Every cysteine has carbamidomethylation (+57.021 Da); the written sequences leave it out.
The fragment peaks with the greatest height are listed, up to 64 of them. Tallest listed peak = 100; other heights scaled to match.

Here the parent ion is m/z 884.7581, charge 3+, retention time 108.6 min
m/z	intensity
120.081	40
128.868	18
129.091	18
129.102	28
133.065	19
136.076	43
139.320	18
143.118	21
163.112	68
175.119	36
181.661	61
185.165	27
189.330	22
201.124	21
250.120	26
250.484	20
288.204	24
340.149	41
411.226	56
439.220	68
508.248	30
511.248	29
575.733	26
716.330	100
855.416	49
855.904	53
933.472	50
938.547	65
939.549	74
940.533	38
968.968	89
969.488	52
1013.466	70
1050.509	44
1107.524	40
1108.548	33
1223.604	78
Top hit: (pyro)-QDLVNYAGVSGDLNPIHWDDEIAK
How sure: 90%
PTMs: cyclisation to pyroglutamate on the N-terminus; Chemical formula: C118H174N30O40; Share of listed intensity explained: 51%; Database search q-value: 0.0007; From protein: (3R)-hydroxyacyl-ACP dehydratase subunit HadB (hadB, I6WYY7); Protein positions: 25-48; Taxon: Mycobacterium tuberculosis; Precursor neutral mass: 2651.252 Da; Order not fixed by the main ion series: Q1-L3, G8-V9, S10-N14, P15-I16, H17-K24
Matched peaks: 1013.466: y8 | 1223.604: y10 | 855.416: y15²⁺ | 933.472: y17²⁺ | 968.968: y18²⁺ | 1050.509: y19²⁺ | 1107.524: y20²⁺ | 340.149: b3 | 439.220: b4 | 716.330: b6 | 129.102: y1-H2O | 201.124: y2-NH3 | 1108.548: y9-H2O | 411.226: a4 | 136.076: immonium Y

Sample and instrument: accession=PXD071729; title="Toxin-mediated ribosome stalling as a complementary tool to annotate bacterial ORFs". Organism of origin: Mycobacterium tuberculosis H37Rv. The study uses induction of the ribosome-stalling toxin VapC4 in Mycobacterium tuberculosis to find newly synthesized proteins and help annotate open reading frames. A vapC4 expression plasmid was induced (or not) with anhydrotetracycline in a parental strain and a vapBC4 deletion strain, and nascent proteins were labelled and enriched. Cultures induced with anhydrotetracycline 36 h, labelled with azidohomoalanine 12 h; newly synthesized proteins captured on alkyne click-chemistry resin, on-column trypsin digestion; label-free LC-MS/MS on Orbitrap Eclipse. Enzyme used for proteolysis: trypsin. Mass spectrometer used: Orbitrap Eclipse.